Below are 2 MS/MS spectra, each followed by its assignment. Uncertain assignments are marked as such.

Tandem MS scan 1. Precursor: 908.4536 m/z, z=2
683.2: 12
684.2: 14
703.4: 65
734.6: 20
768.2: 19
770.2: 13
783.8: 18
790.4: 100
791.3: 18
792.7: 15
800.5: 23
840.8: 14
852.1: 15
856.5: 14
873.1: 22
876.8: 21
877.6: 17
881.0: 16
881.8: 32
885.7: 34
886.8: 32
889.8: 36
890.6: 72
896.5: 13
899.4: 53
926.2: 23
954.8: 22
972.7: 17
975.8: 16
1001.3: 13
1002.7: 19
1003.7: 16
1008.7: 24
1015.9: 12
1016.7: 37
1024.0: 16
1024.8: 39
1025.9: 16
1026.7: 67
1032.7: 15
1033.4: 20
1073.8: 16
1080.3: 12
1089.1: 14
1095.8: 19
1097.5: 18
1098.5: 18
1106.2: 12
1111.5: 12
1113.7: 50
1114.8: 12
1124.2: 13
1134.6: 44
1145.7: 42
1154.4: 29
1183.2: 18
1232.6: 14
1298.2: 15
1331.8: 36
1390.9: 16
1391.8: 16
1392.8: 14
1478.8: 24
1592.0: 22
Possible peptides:
  HSLFWELLSPNSEEK (likely)
  HSLFWEILSPNSEEK (unlikely)
Precursor neutral mass: 1814.893 Da
Peaks accounted for, taking the likeliest candidate: 703.4: y6 | 790.4: y7 | 791.3: y7 M+1 | 800.5: b6 | 899.4: p-H2O^2+ | 1008.7: b8-H2O | 1016.7: y9 | 1026.7: b8 | 1095.8: b9-H2O | 1113.7: b9 | 1114.8: b9 M+1 | 1145.7: y10 | 1331.8: y11 | 1478.8: y12 | 1592.0: y13

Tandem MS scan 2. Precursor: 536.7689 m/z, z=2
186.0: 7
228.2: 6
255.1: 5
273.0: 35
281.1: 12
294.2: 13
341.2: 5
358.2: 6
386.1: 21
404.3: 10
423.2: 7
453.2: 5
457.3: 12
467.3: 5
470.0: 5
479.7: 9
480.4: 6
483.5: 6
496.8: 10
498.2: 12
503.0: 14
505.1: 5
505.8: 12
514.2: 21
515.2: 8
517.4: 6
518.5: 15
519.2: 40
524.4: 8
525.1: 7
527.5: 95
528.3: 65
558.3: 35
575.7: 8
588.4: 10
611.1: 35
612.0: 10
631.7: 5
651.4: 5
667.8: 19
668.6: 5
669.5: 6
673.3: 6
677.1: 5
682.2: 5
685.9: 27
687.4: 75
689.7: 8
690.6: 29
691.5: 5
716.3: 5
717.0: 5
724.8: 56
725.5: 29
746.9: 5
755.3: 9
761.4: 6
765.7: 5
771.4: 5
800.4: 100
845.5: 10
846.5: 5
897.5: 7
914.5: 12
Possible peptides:
  [Carbamidomethyl]-TNLETYFK (likely)
Precursor neutral mass: 1071.523 Da
Peaks accounted for: 255.1: b2-H2O | 273.0: b2 | 294.2: y2 | 358.2: a3 | 386.1: b3 | 457.3: y3 | 498.2: b4-NH3 | 527.5: p-H2O^2+ | 558.3: y4 | 687.4: y5 | 761.4: b6-H2O | 800.4: y6 | 897.5: y7-NH3 | 914.5: y7

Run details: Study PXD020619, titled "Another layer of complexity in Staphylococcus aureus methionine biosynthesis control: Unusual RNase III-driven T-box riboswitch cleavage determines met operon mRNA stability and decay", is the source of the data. The sample comes from Staphylococcus aureus subsp. aureus str. Newman. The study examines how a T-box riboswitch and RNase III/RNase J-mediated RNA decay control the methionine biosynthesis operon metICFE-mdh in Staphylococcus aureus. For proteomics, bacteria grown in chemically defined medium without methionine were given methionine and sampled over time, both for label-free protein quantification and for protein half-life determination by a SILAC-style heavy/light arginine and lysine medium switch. The sample: strain: Newman; material: cells; medium: chemically defined medium without methionine; treatment: methionine addition after methionine deprivation; dose: 10 mM methionine; time: 240 min after methionine addition; method: Orbitrap Elite, label-free. Protease: trypsin. Peptides were fragmented with CID. MS2 resolution: low (0.5 m/z tolerance).